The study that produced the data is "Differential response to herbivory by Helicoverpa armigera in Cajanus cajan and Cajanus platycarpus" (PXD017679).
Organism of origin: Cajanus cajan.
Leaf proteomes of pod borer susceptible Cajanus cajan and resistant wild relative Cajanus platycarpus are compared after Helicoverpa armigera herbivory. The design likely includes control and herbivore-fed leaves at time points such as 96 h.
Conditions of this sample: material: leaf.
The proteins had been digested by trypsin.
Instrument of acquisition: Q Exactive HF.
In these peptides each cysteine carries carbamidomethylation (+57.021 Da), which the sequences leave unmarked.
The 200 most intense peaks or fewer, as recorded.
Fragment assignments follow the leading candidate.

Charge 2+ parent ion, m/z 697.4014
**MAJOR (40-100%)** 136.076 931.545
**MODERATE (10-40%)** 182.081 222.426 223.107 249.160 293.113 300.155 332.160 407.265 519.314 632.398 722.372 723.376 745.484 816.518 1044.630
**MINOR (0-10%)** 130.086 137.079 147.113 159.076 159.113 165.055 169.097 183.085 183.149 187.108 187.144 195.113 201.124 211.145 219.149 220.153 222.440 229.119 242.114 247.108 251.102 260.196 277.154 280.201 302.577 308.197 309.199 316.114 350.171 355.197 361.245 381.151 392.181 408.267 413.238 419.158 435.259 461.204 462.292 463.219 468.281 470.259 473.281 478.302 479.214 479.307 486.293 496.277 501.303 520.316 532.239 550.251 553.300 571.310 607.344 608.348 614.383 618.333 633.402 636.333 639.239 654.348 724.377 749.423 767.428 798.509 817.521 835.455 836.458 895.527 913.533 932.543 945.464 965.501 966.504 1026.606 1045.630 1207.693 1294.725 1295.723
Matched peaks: y1 +K (147.113), y2 +I (260.196), y3 +T (361.245), y4 +T (462.292), y5 +G (519.314), y6 +L (632.398), y7 +I (745.484), y8 +A (816.518), y9 +D (931.545), y10 +I (1044.630), y11 +Y (1207.693), y12 +S (1294.725), b2 +VS (187.108), b3 +Y (350.171), y1-NH3 (130.086), y5-H2O (501.303), y6-H2O (614.383), y8-H2O (798.509), y9-H2O (913.533), b2-H2O (169.097), b3-H2O (332.160), a2 (159.113), int. GT (159.076), int. ID-CO (201.124), int. SY-CO (223.107), int. ID (229.119), int. YI-CO (249.160), int. SY (251.102), int. YI (277.154), int. IDA (300.155), int. YID (392.181), int. IDAI (413.238), int. YIDA (463.219), int. SYID (479.214), Y immonium (136.076), Y immonium 13C (137.079), y5 13C (520.316), y6 13C (633.402), y8 13C (817.521), y9 13C (932.543), y10 13C (1045.630), y12 13C (1295.723)
Peptide candidates:
* VSYIDAILGTTIK (99%)
Modifications: none
Elemental formula: C64H108N14O20
Calculated monoisotopic mass: 1392.7864 Da
Bonds covered: 12 of 12
Source protein: Chaperone protein dnaJ (KK1_029010, A0A151S382)
Position in protein: 348-360
Protein's organism: Cajanus cajan
Precursor neutral mass: 1392.788 Da
Residues the ladder does not order: none